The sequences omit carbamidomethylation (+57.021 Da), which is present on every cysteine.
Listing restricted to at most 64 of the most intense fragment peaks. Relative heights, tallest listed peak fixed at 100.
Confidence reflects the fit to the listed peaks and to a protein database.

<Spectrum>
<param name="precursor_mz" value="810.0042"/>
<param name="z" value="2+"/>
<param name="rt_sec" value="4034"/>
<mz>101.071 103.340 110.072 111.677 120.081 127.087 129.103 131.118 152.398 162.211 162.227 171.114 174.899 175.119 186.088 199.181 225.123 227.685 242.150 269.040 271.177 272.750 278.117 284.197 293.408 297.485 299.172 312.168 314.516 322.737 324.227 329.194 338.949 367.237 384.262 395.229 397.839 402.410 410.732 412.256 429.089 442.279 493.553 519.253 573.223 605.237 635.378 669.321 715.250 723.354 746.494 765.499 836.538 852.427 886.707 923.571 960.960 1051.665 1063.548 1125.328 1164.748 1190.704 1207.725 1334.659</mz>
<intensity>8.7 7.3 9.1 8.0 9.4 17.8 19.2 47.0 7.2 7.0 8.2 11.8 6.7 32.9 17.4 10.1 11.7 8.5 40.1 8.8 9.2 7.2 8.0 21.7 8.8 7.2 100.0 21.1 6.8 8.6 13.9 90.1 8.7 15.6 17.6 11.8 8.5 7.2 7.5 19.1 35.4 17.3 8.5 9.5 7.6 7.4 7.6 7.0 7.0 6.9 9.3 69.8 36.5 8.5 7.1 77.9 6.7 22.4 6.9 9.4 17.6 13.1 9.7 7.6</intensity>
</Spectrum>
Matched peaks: y1+ (175.119); y3+ (329.194); y4+ (442.279); y7+ (765.499); y8+ (836.538); y9+ (923.571); b2+ (242.150); b3+ (299.172); b4+ (412.256); y3-NH3+ (312.168); b2-NH3+ (225.123); b4-NH3+ (395.229); a3+ (271.177); a4+ (384.262); internal GL (171.114); internal QG (186.088); internal GLL (284.197); internal PLL (324.227); immonium Q (101.071)
Top hit: LQGLLK(+43.01)SAPLLLPGR - 0.65 / (+43.01)-LQGLLKSAPLLLPGR - 0.35
Taxon: Homo sapiens | Precursor neutral mass: 1617.994 Da

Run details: The sample was sourced from Homo sapiens. Conditions of this sample: clinical group: histologically normal; time: adult; material: monocytes; extract: SDS-PAGE gel protein fractionation; method: gel fractionation, LTQ Orbitrap Velos; fraction: 31. Peptides were produced with trypsin as the protease. The technique used to fragment the peptides was HCD.